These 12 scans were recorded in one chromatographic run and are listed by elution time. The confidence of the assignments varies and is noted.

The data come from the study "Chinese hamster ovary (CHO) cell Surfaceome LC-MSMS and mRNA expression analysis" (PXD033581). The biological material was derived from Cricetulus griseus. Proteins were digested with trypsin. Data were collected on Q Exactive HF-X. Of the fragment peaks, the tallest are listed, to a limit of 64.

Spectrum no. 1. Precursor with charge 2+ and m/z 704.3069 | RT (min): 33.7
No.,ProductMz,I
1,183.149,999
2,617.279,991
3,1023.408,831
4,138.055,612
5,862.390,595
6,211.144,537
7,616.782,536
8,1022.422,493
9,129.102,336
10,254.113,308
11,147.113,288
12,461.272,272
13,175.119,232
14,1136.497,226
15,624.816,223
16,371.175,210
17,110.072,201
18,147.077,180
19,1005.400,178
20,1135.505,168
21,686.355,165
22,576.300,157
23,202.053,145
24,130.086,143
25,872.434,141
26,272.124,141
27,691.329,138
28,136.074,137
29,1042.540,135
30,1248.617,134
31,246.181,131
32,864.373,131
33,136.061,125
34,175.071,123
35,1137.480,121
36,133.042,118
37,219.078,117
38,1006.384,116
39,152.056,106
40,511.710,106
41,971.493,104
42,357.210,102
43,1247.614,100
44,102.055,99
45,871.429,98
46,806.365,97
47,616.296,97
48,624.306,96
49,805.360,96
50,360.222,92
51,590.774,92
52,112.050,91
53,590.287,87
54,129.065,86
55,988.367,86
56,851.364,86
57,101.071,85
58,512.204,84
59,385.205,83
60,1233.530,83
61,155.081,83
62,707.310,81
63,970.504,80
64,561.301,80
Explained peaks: y(1)-H2O 129.102, y(1)-NH3 130.086, a(2) 147.077, y(1) 147.113, b(2) 175.071, y(2) 246.181, b(3)-H2O 254.113, b(3) 272.124, a(4) 357.210, y(3) 360.222, b(4) 385.205, y(4) 461.272, y(9)^2 512.204, y(5) 576.300, y(11)^2 617.279, y(6) 691.329, y(7) 805.360, y(7)+i 806.365, y(8) 862.390, y(9)-H2O 1005.400, y(9)-NH3 1006.384, y(9) 1023.408, y(10) 1136.497, y(11) 1233.530
Proposed peptide: SSPLC[+58.0055]GNN[+0.9840]DTNVK [0.85]

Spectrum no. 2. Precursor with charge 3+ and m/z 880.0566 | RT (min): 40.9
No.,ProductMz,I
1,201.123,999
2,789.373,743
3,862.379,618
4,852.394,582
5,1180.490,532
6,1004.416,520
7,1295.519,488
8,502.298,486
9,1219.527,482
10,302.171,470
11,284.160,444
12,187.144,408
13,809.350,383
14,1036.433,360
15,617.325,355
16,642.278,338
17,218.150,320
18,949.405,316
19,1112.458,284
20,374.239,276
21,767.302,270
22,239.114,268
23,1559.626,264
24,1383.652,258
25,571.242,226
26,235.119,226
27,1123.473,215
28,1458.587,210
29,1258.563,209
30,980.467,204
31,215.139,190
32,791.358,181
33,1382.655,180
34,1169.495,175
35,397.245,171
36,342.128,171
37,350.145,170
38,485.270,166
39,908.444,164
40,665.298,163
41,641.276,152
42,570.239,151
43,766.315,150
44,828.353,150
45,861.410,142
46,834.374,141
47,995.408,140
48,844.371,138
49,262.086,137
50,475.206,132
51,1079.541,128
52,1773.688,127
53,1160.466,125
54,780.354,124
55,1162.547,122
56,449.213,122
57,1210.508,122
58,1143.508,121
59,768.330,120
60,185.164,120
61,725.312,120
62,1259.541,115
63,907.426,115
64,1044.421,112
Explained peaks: int TI-CO 187.144, b(2) 201.123, int TI 215.139, y(2) 218.150, int PH 235.119, b(3)-H2O 284.160, b(3) 302.171, int PHN[+0.9840] 350.145, y(4) 374.239, b(4)-H2O 397.245, int PHN[+0.9840]V 449.213, y(5)-NH3 485.270, y(5) 502.298, y(6) 617.325, y(8) 789.373, b(9) 980.467, y(19)-H2O^2 995.408, y(19)^2 1004.416, b(10) 1079.541, y(21)^2 1112.458, y(23)-H2O^2 1210.508, y(23)^2 1219.527, y(13) 1295.519, y(14) 1458.587, y(15) 1559.626
Proposed peptide: TVTISEPHN[+0.9840]VTYNGSSC[+58.0055]GDDQGVAK [0.85]

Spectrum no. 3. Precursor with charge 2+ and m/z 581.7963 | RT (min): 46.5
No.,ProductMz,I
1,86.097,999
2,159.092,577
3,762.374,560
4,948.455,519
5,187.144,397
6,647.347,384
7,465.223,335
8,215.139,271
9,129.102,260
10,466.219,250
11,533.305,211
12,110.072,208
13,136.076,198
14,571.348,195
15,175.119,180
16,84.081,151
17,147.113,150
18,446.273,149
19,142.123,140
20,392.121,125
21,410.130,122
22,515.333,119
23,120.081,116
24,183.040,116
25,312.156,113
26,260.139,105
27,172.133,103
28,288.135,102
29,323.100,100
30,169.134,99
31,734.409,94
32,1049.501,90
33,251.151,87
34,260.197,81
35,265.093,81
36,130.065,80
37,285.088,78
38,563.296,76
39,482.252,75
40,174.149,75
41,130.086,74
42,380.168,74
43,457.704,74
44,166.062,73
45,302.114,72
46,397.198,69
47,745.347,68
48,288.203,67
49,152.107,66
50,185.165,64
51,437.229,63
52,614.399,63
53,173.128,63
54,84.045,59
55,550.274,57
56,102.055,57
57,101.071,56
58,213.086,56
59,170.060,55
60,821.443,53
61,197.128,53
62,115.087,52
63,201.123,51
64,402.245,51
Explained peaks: immonium L/I 86.097, immonium W 159.092, y(1) 175.119, a(2) 187.144, b(2)-H2O 197.128, b(2) 215.139, int TW-CO 260.139, int TW 288.135, y(2) 288.203, int WN[+0.9840] 302.114, y(4) 446.273, y(8)-NH3^2 466.219, y(5) 533.305, y(6) 647.347, y(7)-NH3 745.347, y(7) 762.374, y(8) 948.455, y(9) 1049.501
Proposed peptide: LTWN[+0.9840]NSGTLR [0.98]

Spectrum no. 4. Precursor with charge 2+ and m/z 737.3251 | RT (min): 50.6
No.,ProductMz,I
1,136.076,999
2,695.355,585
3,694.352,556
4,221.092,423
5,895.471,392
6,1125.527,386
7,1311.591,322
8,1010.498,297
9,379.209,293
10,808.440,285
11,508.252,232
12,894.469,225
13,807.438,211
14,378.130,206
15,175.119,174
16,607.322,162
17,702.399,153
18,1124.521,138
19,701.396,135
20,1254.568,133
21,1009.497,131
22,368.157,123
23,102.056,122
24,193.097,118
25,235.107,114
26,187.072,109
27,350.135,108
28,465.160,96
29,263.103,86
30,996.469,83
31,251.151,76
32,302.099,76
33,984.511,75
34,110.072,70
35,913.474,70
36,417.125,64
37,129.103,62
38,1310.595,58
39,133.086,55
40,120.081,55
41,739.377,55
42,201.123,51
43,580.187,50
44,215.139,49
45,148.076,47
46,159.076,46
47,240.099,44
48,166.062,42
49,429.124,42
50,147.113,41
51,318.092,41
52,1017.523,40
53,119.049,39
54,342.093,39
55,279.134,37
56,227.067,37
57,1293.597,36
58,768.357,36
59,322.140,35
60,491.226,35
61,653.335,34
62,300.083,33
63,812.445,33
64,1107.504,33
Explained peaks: immonium E 102.056, immonium F 120.081, immonium Y 136.076, int GE-CO 159.076, y(1) 175.119, int GE 187.072, a(2) 193.097, int SL 201.123, b(2) 221.092, int N[+0.9840]DS-H2O 300.083, int GEN[+0.9840] 302.099, int N[+0.9840]DS 318.092, a(3) 322.140, b(3) 350.135, y(3) 379.209, int GEN[+0.9840]D 417.125, b(4) 465.160, y(4)-NH3 491.226, y(4) 508.252, b(5) 580.187, y(5) 607.322, y(6) 694.352, y(7) 807.438, y(8) 894.469, y(9) 1009.497, y(10)-NH3 1107.504, y(10) 1124.521, y(12) 1310.595
Proposed peptide: YGEN[+0.9840]DSLSVEGFR [0.99]

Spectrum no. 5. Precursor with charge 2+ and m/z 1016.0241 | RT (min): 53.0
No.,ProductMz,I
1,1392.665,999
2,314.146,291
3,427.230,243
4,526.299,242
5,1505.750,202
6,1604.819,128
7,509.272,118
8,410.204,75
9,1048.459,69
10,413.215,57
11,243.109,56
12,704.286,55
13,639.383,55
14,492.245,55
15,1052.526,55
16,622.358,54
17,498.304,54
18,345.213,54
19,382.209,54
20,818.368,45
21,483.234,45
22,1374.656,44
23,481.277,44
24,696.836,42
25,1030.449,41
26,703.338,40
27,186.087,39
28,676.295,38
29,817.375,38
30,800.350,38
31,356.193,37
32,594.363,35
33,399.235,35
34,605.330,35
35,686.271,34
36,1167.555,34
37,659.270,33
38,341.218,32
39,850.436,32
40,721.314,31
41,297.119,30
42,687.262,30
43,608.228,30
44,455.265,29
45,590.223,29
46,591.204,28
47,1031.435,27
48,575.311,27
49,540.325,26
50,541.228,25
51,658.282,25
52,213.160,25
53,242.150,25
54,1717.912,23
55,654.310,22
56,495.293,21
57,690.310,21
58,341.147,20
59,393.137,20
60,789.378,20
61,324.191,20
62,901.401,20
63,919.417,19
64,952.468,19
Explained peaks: b(2) 186.087, int IV 213.160, int QI 242.150, int NQ 243.109, b(3)-NH3 297.119, b(3) 314.146, int PQN[+0.9840] 341.147, int QIV 341.218, y(3) 345.213, int NQI 356.193, a(4) 399.235, b(4)-NH3 410.204, b(4) 427.230, int NQIV 455.265, a(5) 498.304, b(5)-NH3 509.272, b(5) 526.299, b(6)-NH3 622.358, b(6) 639.383, int PQN[+0.9840]TTF 690.310, y(12)^2 696.836, y(7) 850.436, y(9) 1052.526, y(10) 1167.555, y(12)-H2O 1374.656, y(12) 1392.665, y(13) 1505.750, y(14) 1604.819, y(15) 1717.912
Proposed peptide: ANQIVIPQN[+0.9840]TTFQTEPTK [0.98]

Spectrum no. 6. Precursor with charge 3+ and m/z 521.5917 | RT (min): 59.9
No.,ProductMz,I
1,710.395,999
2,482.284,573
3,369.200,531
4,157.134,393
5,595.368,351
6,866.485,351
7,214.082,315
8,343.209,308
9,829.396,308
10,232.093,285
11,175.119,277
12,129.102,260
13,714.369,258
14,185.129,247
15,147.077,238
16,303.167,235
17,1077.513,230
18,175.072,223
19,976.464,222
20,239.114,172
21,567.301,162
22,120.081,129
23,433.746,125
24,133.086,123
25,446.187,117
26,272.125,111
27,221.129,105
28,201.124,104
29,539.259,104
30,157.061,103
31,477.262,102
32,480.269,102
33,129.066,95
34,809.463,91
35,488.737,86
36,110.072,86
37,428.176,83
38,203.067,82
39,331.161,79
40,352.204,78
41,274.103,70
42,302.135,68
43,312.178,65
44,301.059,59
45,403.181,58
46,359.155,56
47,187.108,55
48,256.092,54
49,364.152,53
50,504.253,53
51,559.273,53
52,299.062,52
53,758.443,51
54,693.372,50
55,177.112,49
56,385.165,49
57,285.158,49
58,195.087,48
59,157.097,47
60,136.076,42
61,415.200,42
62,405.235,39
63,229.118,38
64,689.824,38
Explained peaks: immonium H 110.072, immonium F 120.081, a(2) 157.134, y(1) 175.119, b(2) 185.129, int ASN[+0.9840]-H2O 256.092, int ASN[+0.9840] 274.103, int SN[+0.9840]V 302.135, y(3) 343.209, int TFN[+0.9840] 364.152, int SN[+0.9840]VT 403.181, y(7)^2 415.200, y(4) 480.269, y(8)^2 488.737, y(9)^2 539.259, y(5) 567.301, y(12)^2 689.824, y(6) 714.369, y(7) 829.396, y(8) 976.464, y(9) 1077.513
Proposed peptide: LASN[+0.9840]VTFN[+0.9840]FSHPAR [0.95]

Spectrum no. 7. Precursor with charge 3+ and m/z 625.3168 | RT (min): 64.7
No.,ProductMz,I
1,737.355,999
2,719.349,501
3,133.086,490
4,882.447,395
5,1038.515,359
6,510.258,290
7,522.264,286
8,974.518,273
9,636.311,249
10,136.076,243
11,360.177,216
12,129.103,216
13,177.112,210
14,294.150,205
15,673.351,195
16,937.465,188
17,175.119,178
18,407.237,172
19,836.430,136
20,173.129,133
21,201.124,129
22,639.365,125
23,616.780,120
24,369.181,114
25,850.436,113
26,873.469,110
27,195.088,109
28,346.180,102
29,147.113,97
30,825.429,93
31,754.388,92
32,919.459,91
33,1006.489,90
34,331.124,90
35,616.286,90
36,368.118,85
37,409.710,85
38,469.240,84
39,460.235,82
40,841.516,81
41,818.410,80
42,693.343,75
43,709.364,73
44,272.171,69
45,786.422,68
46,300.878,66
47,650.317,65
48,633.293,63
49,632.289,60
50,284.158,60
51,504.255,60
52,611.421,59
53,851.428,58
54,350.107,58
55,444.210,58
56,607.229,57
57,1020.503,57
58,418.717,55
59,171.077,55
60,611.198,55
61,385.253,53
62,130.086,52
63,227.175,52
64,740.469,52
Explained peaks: y(1)-H2O 129.103, y(1)-NH3 130.086, y(1) 147.113, int TV-CO 173.129, b(2) 195.088, int TV 201.124, b(3) 294.150, int NN[+0.9840]T 331.124, b(7)-H2O^2 360.177, b(7)^2 369.181, b(4) 407.237, b(8)-H2O^2 409.710, b(8)^2 418.717, int LNN[+0.9840]T 444.210, b(9)-H2O^2 460.235, b(9)^2 469.240, b(5)-NH3 504.255, y(4) 522.264, y(5)-NH3 633.293, b(6) 636.311, y(5) 650.317, y(6)-CH4SO 673.351, a(7) 709.364, b(7)-H2O 719.349, b(7) 737.355, b(8)-H2O 818.410, b(8) 836.430, y(7) 850.436, y(8)-CH4SO 873.469, b(9)-H2O 919.459, b(9) 937.465, y(9)-CH4SO 974.518, b(10)-H2O 1006.489, y(9)-H2O 1020.503, y(9) 1038.515
Proposed peptide: HGVLNN[+0.9840]TVTSLSQDIM[+15.9949]K [0.60]; alternatively HGVLN[+0.9840]NTVTSLSQDIM[+15.9949]K [0.35]

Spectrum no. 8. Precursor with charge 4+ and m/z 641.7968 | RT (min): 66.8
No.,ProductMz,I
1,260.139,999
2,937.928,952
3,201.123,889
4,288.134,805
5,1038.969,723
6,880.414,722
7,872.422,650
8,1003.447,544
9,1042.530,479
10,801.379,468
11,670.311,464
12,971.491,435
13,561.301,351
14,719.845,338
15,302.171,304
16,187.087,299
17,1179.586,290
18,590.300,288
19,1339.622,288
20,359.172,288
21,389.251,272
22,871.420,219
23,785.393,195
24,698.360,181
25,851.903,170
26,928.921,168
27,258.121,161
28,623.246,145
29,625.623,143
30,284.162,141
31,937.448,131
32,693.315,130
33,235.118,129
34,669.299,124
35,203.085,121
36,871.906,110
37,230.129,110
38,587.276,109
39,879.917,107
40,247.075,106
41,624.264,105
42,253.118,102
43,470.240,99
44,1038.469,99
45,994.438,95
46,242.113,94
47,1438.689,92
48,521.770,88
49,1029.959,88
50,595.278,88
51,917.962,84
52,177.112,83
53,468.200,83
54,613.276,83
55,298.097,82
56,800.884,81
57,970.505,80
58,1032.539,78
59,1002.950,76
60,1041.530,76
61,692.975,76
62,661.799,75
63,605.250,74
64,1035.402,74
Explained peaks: b(2) 201.123, int AM 203.085, int TW-CO 260.139, b(3)-H2O 284.162, int TW 288.134, b(3) 302.171, int TWA 359.172, y(3) 389.251, b(4)-H2O 470.240, y(10)^2 521.770, y(5) 561.301, y(11)^2 590.300, y(17)^3 625.623, y(12)-H2O^2 661.799, y(18)^3 669.299, y(19)^3 692.975, y(19)^3+i 693.315, y(6) 698.360, y(7) 785.393, y(16)-H2O^2 871.906, y(8) 872.422, y(17)-H2O^2 928.921, y(17)^2 937.928, y(9) 971.491, y(18)-H2O^2 994.438, y(18)^2 1003.447, y(19)-H2O^2 1029.959, y(19)^2 1038.969, y(10) 1042.530, y(11) 1179.586
Proposed peptide: TVTWAMNGTYVC[+58.0055]HAVSSHGN[+0.9840]ITR [0.80]

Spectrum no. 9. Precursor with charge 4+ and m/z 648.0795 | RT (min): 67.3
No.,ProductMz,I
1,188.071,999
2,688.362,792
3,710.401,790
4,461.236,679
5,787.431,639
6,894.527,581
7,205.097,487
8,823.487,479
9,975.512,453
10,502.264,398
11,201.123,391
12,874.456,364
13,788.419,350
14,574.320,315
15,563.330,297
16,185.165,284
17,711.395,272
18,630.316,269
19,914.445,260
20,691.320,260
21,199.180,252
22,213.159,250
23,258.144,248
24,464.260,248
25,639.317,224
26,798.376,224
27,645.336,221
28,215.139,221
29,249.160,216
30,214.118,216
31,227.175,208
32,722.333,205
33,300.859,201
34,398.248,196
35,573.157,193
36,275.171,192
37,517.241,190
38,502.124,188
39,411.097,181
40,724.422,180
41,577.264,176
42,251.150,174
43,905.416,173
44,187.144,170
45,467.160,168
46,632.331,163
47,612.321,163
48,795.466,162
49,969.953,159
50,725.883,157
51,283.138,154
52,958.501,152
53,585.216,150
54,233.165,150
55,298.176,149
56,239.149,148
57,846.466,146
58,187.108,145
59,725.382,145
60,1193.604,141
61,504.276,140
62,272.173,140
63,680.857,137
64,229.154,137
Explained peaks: b(2) 214.118, y(2)-NH3 258.144, y(2) 275.171, y(4) 461.236, b(4) 464.260, b(5) 563.330, y(5) 574.320, y(6) 688.362, b(6) 710.401, b(15)-H2O^2 725.382, b(15)-H2O^2+i 725.883, y(7) 787.431, b(7) 823.487, y(8) 874.456, b(8) 894.527, y(9) 975.512
Proposed peptide: VNLHVFLATGN[+0.9840]GTAAM[+15.9949]TSVNLGEQK [0.90]

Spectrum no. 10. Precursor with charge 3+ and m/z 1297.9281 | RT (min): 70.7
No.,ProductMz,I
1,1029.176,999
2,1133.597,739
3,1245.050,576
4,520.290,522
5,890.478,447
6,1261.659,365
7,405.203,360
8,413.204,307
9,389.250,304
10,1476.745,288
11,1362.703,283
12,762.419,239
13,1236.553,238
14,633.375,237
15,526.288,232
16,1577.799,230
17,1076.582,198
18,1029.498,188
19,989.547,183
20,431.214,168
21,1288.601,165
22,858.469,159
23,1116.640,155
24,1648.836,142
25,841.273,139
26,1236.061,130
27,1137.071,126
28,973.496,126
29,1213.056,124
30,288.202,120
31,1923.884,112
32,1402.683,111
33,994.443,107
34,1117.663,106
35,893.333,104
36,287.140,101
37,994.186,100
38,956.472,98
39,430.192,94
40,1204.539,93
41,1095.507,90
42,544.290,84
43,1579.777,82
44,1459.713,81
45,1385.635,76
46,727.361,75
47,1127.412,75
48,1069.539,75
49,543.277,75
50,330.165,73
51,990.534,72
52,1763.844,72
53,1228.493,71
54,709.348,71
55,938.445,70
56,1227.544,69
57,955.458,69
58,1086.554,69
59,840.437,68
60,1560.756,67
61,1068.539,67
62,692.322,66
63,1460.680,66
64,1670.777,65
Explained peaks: y(2) 288.202, b(3) 330.165, y(3) 389.250, b(4)-H2O 413.204, int SNLD 430.192, b(4) 431.214, y(4) 520.290, b(5)-H2O 526.288, b(5) 544.290, y(5) 633.375, b(7)-H2O 727.361, y(6) 762.419, b(8)-H2O 840.437, b(8) 858.469, y(7) 890.478, b(9)-H2O 955.458, b(9) 973.496, y(8) 989.547, b(10)-NH3 1069.539, y(9) 1076.582, b(10) 1086.554, y(10) 1133.597, y(22)-CH4SO^2 1213.056, y(22)-H2O^2 1236.061, y(22)-NH3^2 1236.553, y(22)^2 1245.050, y(11) 1261.659, y(12) 1362.703, b(13)-NH3 1385.635, b(13) 1402.683, y(13)-NH3 1459.713, y(13) 1476.745, y(14)-NH3 1560.756, y(14) 1577.799, y(15) 1648.836, y(17) 1923.884
Proposed peptide: SELTISNLDINSDPGTYM[+15.9949]C[+58.0055]NATNTQGSVQEIMTLR picked at isotope +1 [0.80]; alternatively SELTISNLDIN[+0.9840]SDPGTYM[+15.9949]C[+58.0055]NATNTQGSVQEIMTLR [0.05]

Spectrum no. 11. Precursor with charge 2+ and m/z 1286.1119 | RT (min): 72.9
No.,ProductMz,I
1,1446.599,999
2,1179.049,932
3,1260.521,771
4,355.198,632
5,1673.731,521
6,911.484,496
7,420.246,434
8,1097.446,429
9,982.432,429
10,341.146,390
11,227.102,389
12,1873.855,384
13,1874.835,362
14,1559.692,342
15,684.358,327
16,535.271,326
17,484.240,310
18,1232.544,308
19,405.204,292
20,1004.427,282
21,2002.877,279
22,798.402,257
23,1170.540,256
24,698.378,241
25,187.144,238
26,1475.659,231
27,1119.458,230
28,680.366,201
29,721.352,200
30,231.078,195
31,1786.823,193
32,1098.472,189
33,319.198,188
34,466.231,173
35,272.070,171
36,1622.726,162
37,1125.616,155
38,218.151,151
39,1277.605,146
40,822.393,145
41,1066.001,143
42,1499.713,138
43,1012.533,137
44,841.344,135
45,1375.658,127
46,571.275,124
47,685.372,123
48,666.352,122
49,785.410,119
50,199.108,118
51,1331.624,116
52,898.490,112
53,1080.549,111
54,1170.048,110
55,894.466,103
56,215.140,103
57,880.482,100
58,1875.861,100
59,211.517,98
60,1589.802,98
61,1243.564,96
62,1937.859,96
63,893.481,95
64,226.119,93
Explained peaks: a(2) 187.144, int PE-CO 199.108, b(2) 215.140, y(2) 218.151, int PE 227.102, y(3) 319.198, int PEK 355.198, y(4) 420.246, int PEKE 484.240, int PEKES 571.275, b(6)-H2O 680.366, int PEKESL 684.358, b(6) 698.378, b(7) 785.410, b(8)-H2O 880.482, b(8) 898.490, y(8) 982.432, b(9) 1012.533, y(17)^2 1066.001, y(9) 1097.446, b(10) 1125.616, y(19)-H2O^2 1170.048, y(19)-NH3^2 1170.540, y(19)^2 1179.049, y(10) 1260.521, precursor-NH3^2 1277.605, y(11) 1446.599, y(12) 1559.692, b(13) 1589.802, y(13) 1673.731, y(14) 1786.823, y(15) 1873.855, y(16) 2002.877
Proposed peptide: TLPEKESLNLWYDC[+58.0055]TWNTTAK [0.90]

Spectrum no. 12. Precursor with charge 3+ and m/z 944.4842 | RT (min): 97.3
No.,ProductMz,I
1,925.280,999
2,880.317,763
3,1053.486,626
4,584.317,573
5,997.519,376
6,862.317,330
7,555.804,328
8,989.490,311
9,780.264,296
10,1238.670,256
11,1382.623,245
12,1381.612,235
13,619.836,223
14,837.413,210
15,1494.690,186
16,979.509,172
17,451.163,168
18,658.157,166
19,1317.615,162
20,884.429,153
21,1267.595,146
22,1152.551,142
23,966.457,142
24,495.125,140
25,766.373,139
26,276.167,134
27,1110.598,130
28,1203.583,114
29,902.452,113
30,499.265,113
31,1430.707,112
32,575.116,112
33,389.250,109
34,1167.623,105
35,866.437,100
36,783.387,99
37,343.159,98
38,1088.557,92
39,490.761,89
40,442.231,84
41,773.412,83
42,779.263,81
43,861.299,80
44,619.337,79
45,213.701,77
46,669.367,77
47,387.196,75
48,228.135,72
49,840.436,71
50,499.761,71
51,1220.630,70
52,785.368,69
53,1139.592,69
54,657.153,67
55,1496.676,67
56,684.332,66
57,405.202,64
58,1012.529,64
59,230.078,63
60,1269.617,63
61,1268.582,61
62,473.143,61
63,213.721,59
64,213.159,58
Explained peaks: int GAV 228.135, y(2) 276.167, int INN[+0.9840] 343.159, y(3) 389.250, int VINN[+0.9840] 442.231, y(5) 619.337, y(6) 766.373, y(7)-CH4SO 773.412, b(7) 783.387, y(7) 837.413, b(8)-H2O 866.437, b(8) 884.429, y(8)-CH4SO 902.452, y(8) 966.457, b(9)-H2O 979.509, y(9)-CH4SO 989.490, b(9) 997.519, y(9) 1053.486, y(10)-CH4SO 1088.557, b(10) 1110.598, y(10) 1152.551, b(11) 1167.623, y(11)-CH4SO 1203.583, b(12)-H2O 1220.630, b(12) 1238.670, y(11) 1267.595, y(12) 1381.612, y(12)+i 1382.623, y(13)-CH4SO 1430.707, y(13) 1494.690
Proposed peptide: VPIQTN[+0.9840]ETLLGAVINN[+0.9840]VSEAM[+15.9949]ETLTR [0.85]; alternatively VPIQTN[+0.9840]ETLLGAVIN[+0.9840]NVSEAM[+15.9949]ETLTR [0.10]